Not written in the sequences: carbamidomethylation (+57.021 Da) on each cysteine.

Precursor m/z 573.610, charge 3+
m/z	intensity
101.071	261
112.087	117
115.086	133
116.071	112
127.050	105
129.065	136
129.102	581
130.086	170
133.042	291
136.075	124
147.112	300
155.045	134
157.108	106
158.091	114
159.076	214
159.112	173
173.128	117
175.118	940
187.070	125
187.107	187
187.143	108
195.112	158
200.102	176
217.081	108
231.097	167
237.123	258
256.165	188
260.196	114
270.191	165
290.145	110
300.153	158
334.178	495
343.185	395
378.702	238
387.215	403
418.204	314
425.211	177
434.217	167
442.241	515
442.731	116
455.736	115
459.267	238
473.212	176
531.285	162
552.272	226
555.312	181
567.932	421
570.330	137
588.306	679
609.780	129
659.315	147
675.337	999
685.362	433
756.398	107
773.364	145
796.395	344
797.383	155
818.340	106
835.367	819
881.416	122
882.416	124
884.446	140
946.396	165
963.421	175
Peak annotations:
- 175.118: y1
- 290.145: y2
- 418.204: y3
- 531.285: y4
- 588.306: y5
- 675.337: y6
- 835.367: y7
- 963.421: y8
- 270.191: b2
- 442.241: b4
- 570.330: b5
- 685.362: b6
- 343.185: b6(2+)
- 756.398: b7
- 378.702: b7(2+)
- 884.446: b8
- 442.731: b8(2+)
- 157.108: y1-H2O
- 158.091: y1-NH3
- 818.340: y7-NH3
- 946.396: y8-NH3
- 473.212: y8-H2O(2+)
- 425.211: b4-NH3
- 334.178: b6-H2O(2+)
- 434.217: b8-NH3(2+)
- 567.932: parent-NH3(3+)
- 159.076: DA-CO internal
- 187.070: DA internal
- 200.102: AQ internal
- 101.071: immonium Q
- 112.087: immonium R-NH3
- 133.042: immonium C(cam)
Candidate: RLGDKDAQCSGLQDR
Probability: 0.99
PTMs: only the fixed ones; Calculated mass: 1717.8166 Da; Intensity explained: 62%; Cleavages seen: 12 of 14; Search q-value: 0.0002; Protein match: Leucine-rich repeat-containing protein DDB_G0290503 isoform X1 (LOC106569441, A0ABM3CUI0)

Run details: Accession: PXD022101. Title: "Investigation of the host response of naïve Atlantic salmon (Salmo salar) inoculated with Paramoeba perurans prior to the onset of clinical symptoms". Taxon: Salmo salar. Recorded for this sample: material: blood serum. Digestion: trypsin. Setup: Q Exactive, HCD.